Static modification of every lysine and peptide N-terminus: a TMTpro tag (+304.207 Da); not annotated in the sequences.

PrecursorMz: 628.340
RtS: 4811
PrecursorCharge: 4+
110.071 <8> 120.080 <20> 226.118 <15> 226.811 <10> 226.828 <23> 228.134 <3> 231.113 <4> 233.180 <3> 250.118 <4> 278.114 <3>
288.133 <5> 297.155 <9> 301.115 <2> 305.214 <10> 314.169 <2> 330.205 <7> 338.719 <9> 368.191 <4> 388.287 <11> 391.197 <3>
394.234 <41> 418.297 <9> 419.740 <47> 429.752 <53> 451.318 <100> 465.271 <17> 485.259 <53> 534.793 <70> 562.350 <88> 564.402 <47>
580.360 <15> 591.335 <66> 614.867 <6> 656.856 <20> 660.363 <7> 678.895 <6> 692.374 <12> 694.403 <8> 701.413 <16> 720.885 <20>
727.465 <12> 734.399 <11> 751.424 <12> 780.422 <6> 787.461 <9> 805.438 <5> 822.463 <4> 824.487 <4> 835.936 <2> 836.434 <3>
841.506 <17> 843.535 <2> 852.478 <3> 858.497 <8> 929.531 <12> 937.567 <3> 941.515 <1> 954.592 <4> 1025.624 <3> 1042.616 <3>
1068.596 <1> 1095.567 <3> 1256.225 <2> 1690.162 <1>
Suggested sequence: IPADHMVLMAGFTAGNEK
Conf.: 99%
Mods: only the fixed ones
Elemental formula: C99[13C]14H182N24[15N]4O31S2
Theoretical neutral mass: 2509.3318 Da
Explained intensity: 61%
Bond coverage: 14 of 17
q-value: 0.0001
Fragment assignments: 110.071 -> imm H; 120.080 -> imm F; 301.115 -> int. GNE; 305.214 -> whole tag; 418.297 -> b_1; 419.740 -> b_5^2; 451.318 -> y_1; 485.259 -> b_6^2; 534.793 -> b_7^2; 562.350 -> y_2-18; 580.360 -> y_2; 591.335 -> b_8^2; 656.856 -> b_9^2; 692.374 -> b_10^2; 694.403 -> y_3; 701.413 -> b_4; 720.885 -> b_11^2; 734.399 -> y_4-17; 751.424 -> y_4; 805.438 -> y_5-17; 822.463 -> y_5; 835.936 -> b_13-18^2; 836.434 -> b_13-18^2 isotope
Probable co-eluting peptide: SGLPQAALNYIK [z=3] - 564.402 -> y_2; 727.465 -> y_3; 787.461 -> b_5; 841.506 -> y_4; 858.497 -> b_6; 929.531 -> b_7; 954.592 -> y_5; 1025.624 -> y_6; 1042.616 -> b_8

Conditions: The enzyme used for digestion was trypsin. Spectrometer: Orbitrap Fusion Lumos.